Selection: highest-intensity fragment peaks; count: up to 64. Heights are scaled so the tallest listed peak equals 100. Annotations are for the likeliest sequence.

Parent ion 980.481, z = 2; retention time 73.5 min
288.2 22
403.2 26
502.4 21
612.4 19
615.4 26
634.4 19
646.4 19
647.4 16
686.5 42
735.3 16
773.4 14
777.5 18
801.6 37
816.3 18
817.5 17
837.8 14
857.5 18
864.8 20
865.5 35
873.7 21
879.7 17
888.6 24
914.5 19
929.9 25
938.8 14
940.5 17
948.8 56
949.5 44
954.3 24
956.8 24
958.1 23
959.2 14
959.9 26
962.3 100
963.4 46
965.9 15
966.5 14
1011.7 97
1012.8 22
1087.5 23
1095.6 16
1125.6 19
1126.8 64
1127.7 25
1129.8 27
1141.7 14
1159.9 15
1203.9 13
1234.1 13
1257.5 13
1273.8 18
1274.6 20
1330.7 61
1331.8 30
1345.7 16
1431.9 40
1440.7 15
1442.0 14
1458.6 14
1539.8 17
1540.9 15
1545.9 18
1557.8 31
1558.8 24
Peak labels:
m/z 288.2: y2+
m/z 403.2: y3+
m/z 502.4: y4+
m/z 612.4: b6-H2O+
m/z 615.4: y5+
m/z 686.5: y6+
m/z 773.4: y14++
m/z 801.6: y7+
m/z 816.3: b8-H2O+
m/z 873.7: y16++
m/z 914.5: y8+
m/z 949.5: b9+
m/z 1011.7: y9+
m/z 1012.8: y9+ isotope
m/z 1126.8: y10+
m/z 1127.7: y10+ isotope
m/z 1141.7: b11-H2O+
m/z 1257.5: b12-NH3+
m/z 1273.8: y11+
m/z 1274.6: b12+
m/z 1330.7: y12+
m/z 1331.8: y12+ isotope
m/z 1345.7: b13+
m/z 1431.9: y13+
m/z 1440.7: b14-H2O+
m/z 1458.6: b14+
m/z 1539.8: b15-H2O+
m/z 1540.9: b15-H2O+ isotope
m/z 1545.9: y14+
m/z 1557.8: b15+
m/z 1558.8: b15+ isotope
Best hit: TLAENTGM[Oxidation]DPIDALVDLR
How sure: high
Competing matches: none
Matched intensity: 53% | Bonds covered: 14 of 17 | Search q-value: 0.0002 | Protein: Thermosome subunit 3 (cct3, Q9HHA2) | Residues: 448-465 | Protein's organism: Haloferax volcanii

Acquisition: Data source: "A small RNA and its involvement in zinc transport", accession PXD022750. Taxonomy: Haloferax volcanii. Digestion was done with trypsin. These are CID spectra acquired on LTQ Orbitrap Velos. Low-resolution MS/MS; allow 0.5 m/z on fragment masses.